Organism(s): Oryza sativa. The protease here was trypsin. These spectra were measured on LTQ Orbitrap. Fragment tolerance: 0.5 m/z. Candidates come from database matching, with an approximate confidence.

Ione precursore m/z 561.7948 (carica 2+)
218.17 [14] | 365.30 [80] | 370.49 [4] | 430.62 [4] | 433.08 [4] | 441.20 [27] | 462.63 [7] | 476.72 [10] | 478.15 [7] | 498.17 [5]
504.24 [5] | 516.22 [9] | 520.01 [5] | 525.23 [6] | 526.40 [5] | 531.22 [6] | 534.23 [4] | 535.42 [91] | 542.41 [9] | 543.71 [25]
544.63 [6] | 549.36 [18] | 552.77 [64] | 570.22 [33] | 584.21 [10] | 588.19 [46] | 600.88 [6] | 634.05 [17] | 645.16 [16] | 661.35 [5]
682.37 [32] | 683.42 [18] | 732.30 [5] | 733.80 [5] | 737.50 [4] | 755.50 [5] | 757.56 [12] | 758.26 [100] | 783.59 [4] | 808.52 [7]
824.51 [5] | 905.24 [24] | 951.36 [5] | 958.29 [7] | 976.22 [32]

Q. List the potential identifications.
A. [Gln->pyro-Glu]-QIDTFGLFAK [99%]

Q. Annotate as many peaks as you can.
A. y2 (218.17) | y3 (365.30) | b4 (441.20) | y4 (478.15) | y5 (535.42) | parent-H2O²⁺ (552.77) | b5-H2O (570.22) | b5 (588.19) | b6 (645.16) | y6 (682.37) | y6 13C (683.42) | b7 (758.26) | b8 (905.24) | b9-H2O (958.29) | b9 (976.22)